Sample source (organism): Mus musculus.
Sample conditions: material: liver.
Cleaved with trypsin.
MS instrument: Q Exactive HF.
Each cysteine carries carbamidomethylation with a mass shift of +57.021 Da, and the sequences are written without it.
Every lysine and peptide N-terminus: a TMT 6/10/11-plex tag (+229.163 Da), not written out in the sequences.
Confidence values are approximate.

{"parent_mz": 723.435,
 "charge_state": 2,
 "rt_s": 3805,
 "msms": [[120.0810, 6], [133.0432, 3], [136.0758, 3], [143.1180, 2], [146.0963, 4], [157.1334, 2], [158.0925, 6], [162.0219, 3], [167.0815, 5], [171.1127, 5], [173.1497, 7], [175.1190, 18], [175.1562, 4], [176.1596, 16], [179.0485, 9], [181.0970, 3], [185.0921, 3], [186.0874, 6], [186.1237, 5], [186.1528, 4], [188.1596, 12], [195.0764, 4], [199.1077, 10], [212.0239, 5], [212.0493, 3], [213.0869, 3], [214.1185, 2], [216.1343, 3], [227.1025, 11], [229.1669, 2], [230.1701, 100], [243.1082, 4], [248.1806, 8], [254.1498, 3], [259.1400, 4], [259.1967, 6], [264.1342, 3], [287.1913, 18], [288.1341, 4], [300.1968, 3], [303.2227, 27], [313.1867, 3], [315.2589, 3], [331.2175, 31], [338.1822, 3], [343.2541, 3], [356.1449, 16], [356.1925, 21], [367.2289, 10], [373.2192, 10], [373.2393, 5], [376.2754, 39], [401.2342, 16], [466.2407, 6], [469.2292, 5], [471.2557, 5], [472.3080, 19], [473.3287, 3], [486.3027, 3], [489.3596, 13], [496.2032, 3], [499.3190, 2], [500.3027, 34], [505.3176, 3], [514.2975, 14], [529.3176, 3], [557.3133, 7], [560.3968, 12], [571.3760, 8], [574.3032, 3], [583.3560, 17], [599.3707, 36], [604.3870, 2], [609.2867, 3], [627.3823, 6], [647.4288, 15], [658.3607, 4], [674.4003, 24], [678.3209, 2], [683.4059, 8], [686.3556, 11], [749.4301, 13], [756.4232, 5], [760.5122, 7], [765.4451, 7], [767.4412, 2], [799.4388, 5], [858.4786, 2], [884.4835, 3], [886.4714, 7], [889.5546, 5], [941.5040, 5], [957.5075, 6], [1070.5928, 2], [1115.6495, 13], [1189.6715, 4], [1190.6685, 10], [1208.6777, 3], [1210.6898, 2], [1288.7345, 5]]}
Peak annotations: 376.2754 (y1 +K); 489.3596 (y2 +I); 560.3968 (y3 +A); 647.4288 (y4 +S); 760.5122 (y5 +L); 889.5546 (y6 +E); 1115.6495 (y8 +PE); 331.2175 (b1 +T); 557.3133 (b3 +PE); 686.3556 (b4 +E); 799.4388 (b5 +L); 886.4714 (b6 +S); 957.5075 (b7 +A); 1070.5928 (b8 +I); 303.2227 (a1); 529.3176 (a3); 658.3607 (a4); 858.4786 (a6); 356.1449 (int. PEE); 469.2292 (int. PEEL); 230.1701 (cleaved tag)
Match: TPEELSAIK
Confidence in the match: 99%
Alternative assignments: none
Chemical formula: C59[13C]8H114N12[15N]2O20; Monoisotopic mass: 1444.8543 Da; Bond coverage: 7 of 8; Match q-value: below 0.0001; Protein match: Annexin A5 (Anxa5, P48036); Position in protein: 116-124; Neutral mass: 1444.855 Da; Residues whose order the peaks leave open: P2-E3